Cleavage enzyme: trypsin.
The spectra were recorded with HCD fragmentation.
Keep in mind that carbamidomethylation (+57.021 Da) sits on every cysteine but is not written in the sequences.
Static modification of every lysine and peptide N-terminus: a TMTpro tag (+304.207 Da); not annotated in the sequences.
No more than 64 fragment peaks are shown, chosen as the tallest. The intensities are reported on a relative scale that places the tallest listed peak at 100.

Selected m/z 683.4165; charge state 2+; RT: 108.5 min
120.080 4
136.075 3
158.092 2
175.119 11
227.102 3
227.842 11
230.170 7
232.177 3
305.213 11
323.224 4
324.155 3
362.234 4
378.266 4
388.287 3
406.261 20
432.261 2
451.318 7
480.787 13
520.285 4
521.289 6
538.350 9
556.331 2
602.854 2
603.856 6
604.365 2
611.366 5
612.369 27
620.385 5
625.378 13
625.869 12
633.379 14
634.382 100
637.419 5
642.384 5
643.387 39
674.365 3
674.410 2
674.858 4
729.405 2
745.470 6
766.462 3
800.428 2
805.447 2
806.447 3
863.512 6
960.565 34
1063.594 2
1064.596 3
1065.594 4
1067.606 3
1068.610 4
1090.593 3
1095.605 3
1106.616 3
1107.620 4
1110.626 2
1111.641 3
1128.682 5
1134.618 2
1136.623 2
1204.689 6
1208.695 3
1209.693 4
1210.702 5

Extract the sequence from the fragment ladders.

Neutral precursor mass: 1364.818 Da, from m/z 683.4165 at charge 2+.

We read the y series from the C-terminus, starting from water plus a proton (19.018):
y1 451.318: +432.300 = K(+304.21)
y2 538.350: +87.032 = S
y3 637.419: +99.069 = V
y4 766.462: +129.043 = E
y5 863.512: +97.050 = P
y6 960.565: +97.053 = P
Delta mass, final y ion to intact peptide (MH+): 405.26 = T with the terminal +304.21

Reading the b ions from the N-terminus, with a proton (1.007) as the start:
b1 406.261: +405.254 = T with the terminal +304.21
b 729.405: +323.144 = a gap that fits H + W (order open)
Last b ion to whole peptide (MH+, less water): 618.41 = a gap of unknown composition

So the match is TPPEVSK, and its mass works out to 1364.816 Da.

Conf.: 0.99
Explained peaks:
tag ion: 305.21
internal PPE: 324.16
a1: 378.27
b1: 406.26
y5++: 432.26
y1: 451.32
y6++: 480.79
y2: 538.35
y3: 637.42
precursor-H2O++: 674.41
b4: 729.41
y4: 766.46
y5: 863.51
y6: 960.57